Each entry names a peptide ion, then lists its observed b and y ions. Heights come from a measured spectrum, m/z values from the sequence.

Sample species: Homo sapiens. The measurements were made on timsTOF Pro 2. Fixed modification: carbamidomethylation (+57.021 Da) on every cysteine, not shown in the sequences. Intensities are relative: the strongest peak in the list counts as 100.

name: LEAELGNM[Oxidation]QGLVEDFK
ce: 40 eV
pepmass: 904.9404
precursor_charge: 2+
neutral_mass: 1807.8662
peaks:
  294.181: 9  # y_2
  314.171: 70  # b_3
  409.208: 66  # y_3
  443.214: 48  # b_4
  538.251: 54  # y_4
  613.319: 46  # b_6
  637.319: 53  # y_5
  727.362: 52  # b_7
  750.403: 45  # y_6
  807.425: 44  # y_7
  874.398: 100  # b_8
  935.483: 51  # y_8
  1059.478: 36  # b_10
  1082.519: 61  # y_9
  1172.562: 64  # b_11
  1196.562: 26  # y_10
  1253.583: 88  # y_11
  1271.630: 19  # b_12
  1515.700: 55  # b_14

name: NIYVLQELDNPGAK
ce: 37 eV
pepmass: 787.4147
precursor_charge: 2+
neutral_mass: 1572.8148
peaks:
  228.134: 94  # b_2
  391.198: 91  # b_3
  486.267: 100  # y_5
  490.266: 53  # b_4
  601.294: 71  # y_6
  603.350: 53  # b_5
  714.378: 58  # y_7
  843.421: 55  # y_8
  860.451: 43  # b_7
  971.479: 71  # y_9
  973.535: 23  # b_8
  1084.563: 76  # y_10
  1088.562: 57  # b_9
  1183.632: 34  # y_11
  1202.605: 17  # b_10
  1346.695: 8  # y_12

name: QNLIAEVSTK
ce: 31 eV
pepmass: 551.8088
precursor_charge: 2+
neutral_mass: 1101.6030
peaks:
  335.193: 35  # y_3
  356.193: 39  # b_3
  434.261: 54  # y_4
  563.304: 35  # y_5
  634.341: 100  # y_6
  747.425: 30  # y_7
  860.509: 35  # y_8
  974.552: 22  # y_9

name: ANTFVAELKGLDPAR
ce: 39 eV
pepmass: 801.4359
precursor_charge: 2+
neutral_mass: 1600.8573
peaks:
  287.135: 57  # b_3
  343.209: 100  # y_3
  434.203: 26  # b_4
  458.236: 25  # y_4
  533.272: 49  # b_5
  604.309: 39  # b_6
  628.341: 58  # y_6
  733.352: 27  # b_7
  756.436: 39  # y_7
  846.436: 43  # b_8
  869.520: 41  # y_8
  974.531: 17  # b_9
  998.563: 37  # y_9
  1031.552: 32  # b_10
  1069.600: 31  # y_10
  1144.636: 32  # b_11
  1168.668: 28  # y_11
  1259.663: 42  # b_12
  1315.737: 18  # y_12

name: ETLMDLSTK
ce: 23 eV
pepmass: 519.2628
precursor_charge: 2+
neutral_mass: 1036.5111
peaks:
  248.160: 29  # y_2
  335.193: 28  # y_3
  344.182: 29  # b_3
  448.277: 41  # y_4
  475.222: 20  # b_4
  563.304: 100  # y_5
  590.249: 29  # b_5
  694.344: 99  # y_6
  807.428: 42  # y_7
  908.476: 26  # y_8